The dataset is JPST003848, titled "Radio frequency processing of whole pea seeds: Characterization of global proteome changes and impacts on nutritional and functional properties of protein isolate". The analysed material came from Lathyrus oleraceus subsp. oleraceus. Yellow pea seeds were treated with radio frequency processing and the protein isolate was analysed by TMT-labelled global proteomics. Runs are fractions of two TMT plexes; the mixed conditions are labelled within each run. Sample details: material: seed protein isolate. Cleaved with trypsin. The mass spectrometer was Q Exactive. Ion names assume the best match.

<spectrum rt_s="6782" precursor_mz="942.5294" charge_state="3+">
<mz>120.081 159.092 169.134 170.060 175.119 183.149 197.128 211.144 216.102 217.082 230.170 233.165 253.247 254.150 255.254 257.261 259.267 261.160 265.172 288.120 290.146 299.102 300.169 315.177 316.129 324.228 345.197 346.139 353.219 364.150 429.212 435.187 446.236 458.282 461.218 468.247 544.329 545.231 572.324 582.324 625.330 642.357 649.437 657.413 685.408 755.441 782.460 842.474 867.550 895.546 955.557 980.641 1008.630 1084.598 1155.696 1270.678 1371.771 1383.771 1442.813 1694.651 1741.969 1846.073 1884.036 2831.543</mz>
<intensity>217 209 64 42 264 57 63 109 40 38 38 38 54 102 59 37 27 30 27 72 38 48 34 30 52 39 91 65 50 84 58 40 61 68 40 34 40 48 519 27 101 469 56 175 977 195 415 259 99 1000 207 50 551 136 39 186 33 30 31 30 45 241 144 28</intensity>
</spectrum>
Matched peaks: 175.119 -> y1, 290.146 -> y2, 446.236 -> y4, 642.357 -> y6, 755.441 -> y7, 842.474 -> y8, 955.557 -> y9, 1084.598 -> y10, 1270.678 -> y11, 1383.771 -> y12, 345.197 -> b1, 458.282 -> b2, 572.324 -> b3, 685.408 -> b4, 782.460 -> b5, 895.546 -> b6, 1008.630 -> b7, 1155.696 -> b8, 1371.771 -> b10, 1442.813 -> b11, 1741.969 -> b13, 429.212 -> y4-NH3, 625.330 -> y6-NH3, 544.329 -> a3, 657.413 -> a4, 867.550 -> a6, 980.641 -> a7, 169.134 -> PV-CO internal, 183.149 -> LP-CO internal, 197.128 -> PV internal, 211.144 -> LP internal, 217.082 -> TD internal, 233.165 -> IF-CO internal, 254.150 -> PVG internal, 261.160 -> IF internal, 288.120 -> TDA internal, 300.169 -> LW internal, 316.129 -> WE internal, 324.228 -> LPL internal, 346.139 -> FTD-H2O internal, 353.219 -> PVGV internal, 364.150 -> FTD internal, 435.187 -> FTDA internal, 468.247 -> PVGVD internal, 120.081 -> immonium F, 159.092 -> immonium W, 230.170 -> tag ion
Putative IDs:
* [TMT6plex]-DLNLPLIFTDALWELSLPVGVDR, very strong
PTMs: a TMT 6/10/11-plex tag on the N-terminus
Formula: C129[13C]4H210N29[15N]O37
Calculated mass: 2824.5578 Da
Share of listed intensity explained: 89%
Bond coverage: 19 of 22
Protein: Alpha/beta hydrolase fold-3 domain-containing protein (KIW84_065485, A0A9D4WGW5)
Taxon: Pisum sativum
Measured neutral mass: 2824.566 Da